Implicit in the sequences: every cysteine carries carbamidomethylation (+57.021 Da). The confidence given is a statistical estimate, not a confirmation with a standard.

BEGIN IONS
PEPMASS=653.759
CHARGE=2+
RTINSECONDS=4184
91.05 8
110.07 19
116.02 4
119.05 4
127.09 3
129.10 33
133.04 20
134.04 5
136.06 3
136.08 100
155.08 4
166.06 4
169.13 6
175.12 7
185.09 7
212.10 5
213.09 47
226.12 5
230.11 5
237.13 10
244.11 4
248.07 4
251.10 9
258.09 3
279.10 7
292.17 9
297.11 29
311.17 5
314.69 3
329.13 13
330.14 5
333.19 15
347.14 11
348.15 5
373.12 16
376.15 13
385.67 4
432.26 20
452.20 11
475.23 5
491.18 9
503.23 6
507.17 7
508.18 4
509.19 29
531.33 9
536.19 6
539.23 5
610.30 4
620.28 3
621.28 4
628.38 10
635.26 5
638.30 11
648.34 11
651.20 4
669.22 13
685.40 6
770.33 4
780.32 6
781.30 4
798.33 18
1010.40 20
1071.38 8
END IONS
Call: YKCSVCPDYD - 99%
Formula: C55H79N13O20S2 | Theoretical neutral mass: 1305.5006 Da | Backbone bonds with an ion: 7 of 9 | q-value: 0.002 | Source protein: Sequestosome-1 (SQSTM1, Q13501) | Location: 140-149 | Measured neutral mass: 1305.503 Da | Order not fixed by the main ion series: Y1-K2, P7-D8
Ions assigned:
133.04  imm(C(cam))
134.04  y1+
136.08  imm(Y)
185.09  int(PD-CO)
213.09  int(PD)
248.07  int(CS)
258.09  int(CP)
279.10  y2-H2O+
292.17  b2+
297.11  y2+
329.13  int(CSV-H2O)
347.14  int(CSV)
373.12  int(CPD)
376.15  int(PDY)
452.20  b3+
475.23  int(KCSV)
491.18  y4-H2O+
507.17  int(CSVC)
509.19  y4+
539.23  b4+
610.30  a5+
620.28  b5-H2O+
638.30  b5+
651.20  y5-H2O+
669.22  y5+
770.33  a6+
780.32  b6-H2O+
781.30  b6-NH3+
798.33  b6+
1010.40  b8+

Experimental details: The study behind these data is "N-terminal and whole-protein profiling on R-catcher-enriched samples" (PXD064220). The biological source of the sample is Homo sapiens. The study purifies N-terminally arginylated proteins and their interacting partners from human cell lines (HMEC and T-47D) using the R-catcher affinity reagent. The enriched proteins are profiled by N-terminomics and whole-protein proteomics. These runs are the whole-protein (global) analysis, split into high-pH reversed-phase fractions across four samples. The digestion used trypsin. Measured on Q Exactive (HCD).